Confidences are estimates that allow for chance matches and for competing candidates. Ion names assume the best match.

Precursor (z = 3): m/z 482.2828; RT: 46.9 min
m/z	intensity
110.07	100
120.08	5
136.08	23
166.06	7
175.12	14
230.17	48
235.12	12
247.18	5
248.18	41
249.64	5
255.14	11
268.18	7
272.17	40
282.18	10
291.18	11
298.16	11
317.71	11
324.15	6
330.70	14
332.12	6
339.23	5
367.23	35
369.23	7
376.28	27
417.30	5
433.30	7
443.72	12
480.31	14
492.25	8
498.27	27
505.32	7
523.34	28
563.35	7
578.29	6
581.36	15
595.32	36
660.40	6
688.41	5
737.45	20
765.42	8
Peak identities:
* 175.12 = y1
* 272.17 = y2
* 498.27 = y4
* 249.64 = y4++
* 595.32 = y5
* 298.16 = y5++
* 765.42 = y7
* 367.23 = b1
* 480.31 = b2
* 581.36 = b3
* 291.18 = b3++
* 737.45 = b5
* 369.23 = b5++
* 255.14 = y2-NH3
* 578.29 = y5-NH3
* 563.35 = b3-H2O
* 282.18 = b3-H2O++
* 339.23 = a1
* 324.15 = int PPE
* 110.07 = imm. H
* 230.17 = whole tag
Proposed peptide: [+229.1629]-HLTVGLPPEPR (near certain)
Modified residues: a TMT 6/10/11-plex tag on the N-terminus
Monoisotopic mass: 1443.8401 Da
Mass error: -9.3 ppm
Matched intensity: 65%
Bond coverage: 9 of 10
Protein: Phosphorylase b kinase regulatory subunit (PHKA1, A0A3Q2IC82)
Residues: 853-863
Taxon: Equus caballus
Order not shown by the fragments: P8-E9

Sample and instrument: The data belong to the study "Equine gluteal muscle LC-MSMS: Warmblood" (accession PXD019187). organism=Equus caballus. Experimental condition: strain: Warmblood; material: gluteus medius muscle; mixed groups: myofibrillar myopathy and control horses in one TMT10 set; extract: RIPA buffer protein extract, tryptic peptides. Enzymatic digestion was performed using trypsin. Source instrument: Q Exactive HF.